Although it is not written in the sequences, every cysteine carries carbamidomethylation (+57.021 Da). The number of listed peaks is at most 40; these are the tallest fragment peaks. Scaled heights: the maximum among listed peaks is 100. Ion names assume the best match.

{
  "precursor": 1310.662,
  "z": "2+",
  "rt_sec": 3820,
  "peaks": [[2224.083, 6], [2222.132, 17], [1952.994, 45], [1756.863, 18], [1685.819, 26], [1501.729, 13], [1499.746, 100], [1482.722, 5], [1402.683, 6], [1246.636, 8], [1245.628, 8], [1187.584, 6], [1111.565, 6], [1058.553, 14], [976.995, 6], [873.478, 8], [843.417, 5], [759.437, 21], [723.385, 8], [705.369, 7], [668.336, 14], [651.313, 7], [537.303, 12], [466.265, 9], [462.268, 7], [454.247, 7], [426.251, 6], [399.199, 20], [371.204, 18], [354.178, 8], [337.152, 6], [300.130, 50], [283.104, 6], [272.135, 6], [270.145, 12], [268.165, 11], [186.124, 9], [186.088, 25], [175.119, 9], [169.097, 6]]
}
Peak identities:
y_1 175.119
y_4 462.268
y_7 759.437
y_8 873.478
y_10 1058.553
y_13 1402.683
y_14 1499.746
y_15 1685.819
y_15(2+) 843.417
y_16 1756.863
y_18 1952.994
y_18(2+) 976.995
y_21 2222.132
y_21(2+) 1111.565
b_2 186.088
b_3 300.130
b_4 399.199
b_7 668.336
y_14-17 1482.722
b_3-17 283.104
b_7-17 651.313
a_3 272.135
a_4 371.204
PA internal 169.097
VPA internal 268.165
PAT internal 270.145
PVAW internal 454.247
PATPV internal 466.265
PATPVA internal 537.303
Peptide candidates:
#1 ANNVPATPVAWPSQEGQNPSLSSIR, very high
Mods: none
Formula: C113H178N34O38
Calculated monoisotopic mass: 2619.3041 Da
Share of listed intensity explained: 85%
Backbone bonds with an ion: 13 of 24
Protein match: Carbamoyl-phosphate synthase [ammonia], mitochondrial (CPS1, P31327)
Order taken from the database: A1-N2, P5-T7, P8-V9, S13-E15, G16-Q17, P19-L21, S22-I24

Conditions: Organism(s): Homo sapiens. Recorded for this sample: material: liver tissue; method: LC-MS/MS, Q Exactive HF. Method used for fragmentation: HCD.